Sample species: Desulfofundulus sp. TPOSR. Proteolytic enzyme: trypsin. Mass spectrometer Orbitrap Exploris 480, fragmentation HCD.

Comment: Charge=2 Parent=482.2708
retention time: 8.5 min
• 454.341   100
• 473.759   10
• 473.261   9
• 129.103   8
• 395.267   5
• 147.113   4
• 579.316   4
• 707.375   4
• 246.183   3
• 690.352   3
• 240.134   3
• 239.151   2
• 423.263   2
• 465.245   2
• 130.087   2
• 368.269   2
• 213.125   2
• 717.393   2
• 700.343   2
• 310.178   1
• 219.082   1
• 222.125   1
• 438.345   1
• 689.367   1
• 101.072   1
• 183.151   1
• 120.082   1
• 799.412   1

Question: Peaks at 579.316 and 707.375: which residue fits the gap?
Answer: It works out to 128.059, which fits glutamine (Q) (residue mass 128.059).

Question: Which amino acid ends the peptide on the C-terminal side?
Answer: K, lysine.

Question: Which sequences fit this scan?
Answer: QKQGFEVK, probability 0.99

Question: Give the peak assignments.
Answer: p-NH3++ = 473.759, p-H2O++ = 473.261, y1-H2O+ = 129.103, y1+ = 147.113, y5+ = 579.316, y6+ = 707.375, y2+ = 246.183, y6-NH3+ = 690.352, b2-NH3+ = 240.134, b2-H2O+ = 239.151, y1-NH3+ = 130.087, b6-H2O+ = 700.343, y6-H2O+ = 689.367, a1+ = 101.072, immonium F = 120.082, b7-H2O+ = 799.412

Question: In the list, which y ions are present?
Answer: y1, y2, y5 and y6.

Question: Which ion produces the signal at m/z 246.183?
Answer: The peak at m/z 246.183 is the ion y2+, which here means the last 2 residues (VK), charge 1+.